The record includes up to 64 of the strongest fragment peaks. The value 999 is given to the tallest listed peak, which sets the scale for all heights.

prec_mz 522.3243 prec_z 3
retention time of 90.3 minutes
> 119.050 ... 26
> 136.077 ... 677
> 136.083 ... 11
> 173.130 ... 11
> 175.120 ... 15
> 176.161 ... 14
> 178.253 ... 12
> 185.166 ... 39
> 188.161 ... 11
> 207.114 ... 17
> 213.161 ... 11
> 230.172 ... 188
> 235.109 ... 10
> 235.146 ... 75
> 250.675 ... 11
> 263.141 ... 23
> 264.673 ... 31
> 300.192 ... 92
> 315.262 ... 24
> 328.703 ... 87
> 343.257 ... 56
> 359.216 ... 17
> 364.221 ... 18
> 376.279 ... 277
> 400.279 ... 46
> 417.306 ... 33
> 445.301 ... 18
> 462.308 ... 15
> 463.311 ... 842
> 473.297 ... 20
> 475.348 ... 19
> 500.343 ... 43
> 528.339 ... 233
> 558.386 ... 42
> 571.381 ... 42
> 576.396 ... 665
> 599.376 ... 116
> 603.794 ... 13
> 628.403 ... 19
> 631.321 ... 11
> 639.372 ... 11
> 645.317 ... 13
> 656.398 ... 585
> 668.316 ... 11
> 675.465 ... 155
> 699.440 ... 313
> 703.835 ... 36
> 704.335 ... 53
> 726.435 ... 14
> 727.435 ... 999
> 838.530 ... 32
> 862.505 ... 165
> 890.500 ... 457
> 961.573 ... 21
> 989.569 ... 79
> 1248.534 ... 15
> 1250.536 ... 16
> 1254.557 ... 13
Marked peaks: 376.279 y1, 463.311 y2, 576.396 y3, 675.465 y4, 838.530 y5, 343.257 b1, 400.279 b2, 528.339 b3, 599.376 b4, 656.398 b5, 727.435 b6, 890.500 b7, 989.569 b8, 445.301 y2-H2O, 558.386 y3-H2O, 639.372 b5-NH3, 315.262 a1, 500.343 a3, 571.381 a4, 628.403 a5, 699.440 a6, 862.505 a7, 961.573 a8, 185.166 VL-CO internal, 207.114 AY-CO internal, 213.161 VL internal, 235.109 AY internal, 235.146 YV-CO internal, 263.141 YV internal, 300.192 VLS internal, 136.077 immonium Y, 230.172 whole tag
Candidate peptides:
* (+229.16)-LGQAGAYVLSK(+229.16) 99%
Mods: a TMT 6/10/11-plex tag on the N-terminus and a TMT 6/10/11-plex tag on K11
Formula: C66[13C]8H123N15[15N]2O19
Theoretical neutral mass: 1563.9390 Da
Precursor mass error: +7.7 ppm
Intensity explained: 92%
Bonds covered: 10 of 10
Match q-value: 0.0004
Neutral mass: 1563.951 Da

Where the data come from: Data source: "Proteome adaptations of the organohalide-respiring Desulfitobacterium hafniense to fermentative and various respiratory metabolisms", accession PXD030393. The sample is from Desulfitobacterium hafniense DCB-2. Recorded for this sample: strain: DCB-2; material: cells; extract: OFF-Gel peptide fraction; fraction: 12. Cleavage enzyme: trypsin. Instrument: Orbitrap Fusion Lumos, HCD.